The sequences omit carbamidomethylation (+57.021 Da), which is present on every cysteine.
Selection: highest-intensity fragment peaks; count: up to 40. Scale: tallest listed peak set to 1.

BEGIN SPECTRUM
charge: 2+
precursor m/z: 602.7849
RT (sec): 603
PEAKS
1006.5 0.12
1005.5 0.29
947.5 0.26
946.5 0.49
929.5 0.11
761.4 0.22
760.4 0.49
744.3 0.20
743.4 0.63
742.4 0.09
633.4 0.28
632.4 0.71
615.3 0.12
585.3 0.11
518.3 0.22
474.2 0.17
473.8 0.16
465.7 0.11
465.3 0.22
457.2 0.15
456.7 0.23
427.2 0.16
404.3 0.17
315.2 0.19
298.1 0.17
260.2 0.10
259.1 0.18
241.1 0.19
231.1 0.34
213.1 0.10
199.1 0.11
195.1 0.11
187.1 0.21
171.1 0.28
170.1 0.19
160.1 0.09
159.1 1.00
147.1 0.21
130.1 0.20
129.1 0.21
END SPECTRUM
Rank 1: EEWQNNGSLK
Match confidence: 0.99
Formula: C51H77N15O19
Share of listed intensity explained: 67%
Backbone bonds with an ion: 6 of 9
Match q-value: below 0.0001
From protein: Shwachman-Bodian-Diamond syndrome protein (Nmar_0430, A9A5C7)
Residues: 188-197
Observed mass: 1203.555 Da
Residues the ladder does not order: G7-L9
What each peak is: [(129.1, "y1-18"), (147.1, "y1"), (159.1, "Imm-W"), (231.1, "a2"), (241.1, "b2-18"), (259.1, "b2"), (404.3, "y4"), (427.2, "b3-18"), (473.8, "y8^2"), (518.3, "y5"), (615.3, "y6-17"), (632.4, "y6"), (633.4, "y6 isotope"), (742.4, "y7-18"), (743.4, "y7-17"), (744.3, "y7-17 isotope"), (760.4, "y7"), (761.4, "y7 isotope"), (929.5, "y8-17"), (946.5, "y8"), (947.5, "y8 isotope")]

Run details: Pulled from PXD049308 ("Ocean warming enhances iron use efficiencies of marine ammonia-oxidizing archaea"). In terms of species, the sample is from Nitrosopumilus maritimus SCM1. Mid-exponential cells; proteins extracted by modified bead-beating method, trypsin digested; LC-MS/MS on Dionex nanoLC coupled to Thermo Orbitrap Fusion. The sample: strain: SCM1; material: whole cells; medium: trace metal clean medium with 1 mM ammonia. The proteins were cleaved with trypsin. Instrument used: Orbitrap Fusion. Fragment tolerance: 0.5 m/z.